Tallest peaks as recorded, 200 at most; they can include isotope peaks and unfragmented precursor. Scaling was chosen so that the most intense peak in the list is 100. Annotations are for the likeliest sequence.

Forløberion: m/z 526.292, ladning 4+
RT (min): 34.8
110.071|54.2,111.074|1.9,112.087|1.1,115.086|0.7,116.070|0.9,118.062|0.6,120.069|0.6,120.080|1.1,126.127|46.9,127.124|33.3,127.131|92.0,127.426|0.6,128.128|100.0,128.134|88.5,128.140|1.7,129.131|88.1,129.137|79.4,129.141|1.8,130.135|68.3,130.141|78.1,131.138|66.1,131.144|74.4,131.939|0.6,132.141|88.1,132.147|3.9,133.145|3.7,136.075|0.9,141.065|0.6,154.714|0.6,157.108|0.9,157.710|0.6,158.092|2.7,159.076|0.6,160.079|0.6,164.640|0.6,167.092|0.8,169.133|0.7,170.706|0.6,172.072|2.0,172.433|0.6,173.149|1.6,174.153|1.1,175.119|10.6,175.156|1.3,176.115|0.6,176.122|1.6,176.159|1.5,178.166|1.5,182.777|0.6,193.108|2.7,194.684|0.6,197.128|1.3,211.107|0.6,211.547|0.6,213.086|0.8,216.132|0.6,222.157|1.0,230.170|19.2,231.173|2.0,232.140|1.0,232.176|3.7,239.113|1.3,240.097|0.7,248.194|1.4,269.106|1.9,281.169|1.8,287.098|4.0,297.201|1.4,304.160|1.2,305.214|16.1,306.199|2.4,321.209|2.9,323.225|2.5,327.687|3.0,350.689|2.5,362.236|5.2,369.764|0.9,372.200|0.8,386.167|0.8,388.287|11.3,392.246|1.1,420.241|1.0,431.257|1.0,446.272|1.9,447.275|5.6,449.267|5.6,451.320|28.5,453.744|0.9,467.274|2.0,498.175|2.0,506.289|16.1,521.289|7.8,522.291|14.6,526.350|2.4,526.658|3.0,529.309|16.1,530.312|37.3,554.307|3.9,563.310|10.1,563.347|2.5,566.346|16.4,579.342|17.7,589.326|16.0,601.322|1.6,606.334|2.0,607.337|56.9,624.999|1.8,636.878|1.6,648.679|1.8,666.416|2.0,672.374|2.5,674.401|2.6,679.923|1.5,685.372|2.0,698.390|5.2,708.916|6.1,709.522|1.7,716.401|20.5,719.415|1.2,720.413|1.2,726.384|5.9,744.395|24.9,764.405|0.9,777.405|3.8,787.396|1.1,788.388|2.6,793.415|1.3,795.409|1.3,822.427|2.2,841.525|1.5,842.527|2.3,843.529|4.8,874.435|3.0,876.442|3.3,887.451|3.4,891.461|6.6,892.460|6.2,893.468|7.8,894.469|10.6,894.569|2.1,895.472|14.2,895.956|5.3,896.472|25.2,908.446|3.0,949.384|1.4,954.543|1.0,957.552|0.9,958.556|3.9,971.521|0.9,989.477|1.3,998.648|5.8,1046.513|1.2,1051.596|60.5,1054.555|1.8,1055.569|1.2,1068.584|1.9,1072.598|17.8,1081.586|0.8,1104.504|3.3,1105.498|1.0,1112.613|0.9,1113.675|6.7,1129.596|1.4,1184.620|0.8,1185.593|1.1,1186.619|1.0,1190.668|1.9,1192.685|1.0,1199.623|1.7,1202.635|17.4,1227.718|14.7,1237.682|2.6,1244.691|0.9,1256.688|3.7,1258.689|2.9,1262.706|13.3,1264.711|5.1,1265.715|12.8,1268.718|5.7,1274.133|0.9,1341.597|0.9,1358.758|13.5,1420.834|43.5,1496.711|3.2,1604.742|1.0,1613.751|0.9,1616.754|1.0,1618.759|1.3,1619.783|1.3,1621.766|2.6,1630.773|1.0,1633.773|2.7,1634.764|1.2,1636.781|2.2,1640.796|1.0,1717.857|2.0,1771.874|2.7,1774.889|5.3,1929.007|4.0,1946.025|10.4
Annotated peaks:
451.320 → y1
566.346 → y2
998.648 → y3
1113.675 → y4
1227.718 → y5
1358.758 → y6
362.236 → b1
449.267 → b2
506.289 → b3
607.337 → b4
744.395 → b5
989.477 → b7
1104.504 → b8
431.257 → b2-H2O
589.326 → b4-H2O
726.384 → b5-H2O
579.342 → a4
716.401 → a5
498.175 → internal HMND
777.405 → internal NDK(tmtpro)D
793.415 → internal MNDK(tmtpro)
110.071 → imm(H)
305.214 → cleaved tag
126.127 → tag reporter
127.124 → tag reporter
127.131 → tag reporter
128.128 → tag reporter
128.134 → tag reporter
128.140 → tag reporter
129.131 → tag reporter
129.137 → tag reporter
129.141 → tag reporter
130.135 → tag reporter
130.141 → tag reporter
131.138 → tag reporter
131.144 → tag reporter
132.141 → tag reporter
132.147 → tag reporter
133.145 → tag reporter
111.074 → imm(H) 13C
1105.498 → b8 13C
Candidate: (tmtpro)-GSGTHMNDK(tmtpro)DK(tmtpro)
Conf.: 99%
Mods: a TMTpro tag on the N-terminus, a TMTpro tag on K9 and a TMTpro tag on K11
Bonds covered: 10 of 10
From protein: Basigin (Bsg, P18572)
Protein positions: 371-381
Observed mass: 2101.139 Da

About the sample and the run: The biological material was derived from Mus musculus. Recorded for this sample: material: chondrocytes; extract: total protein (unenriched); fraction: 05. Digest: trypsin. Mass spectrometer used: Orbitrap Fusion Lumos.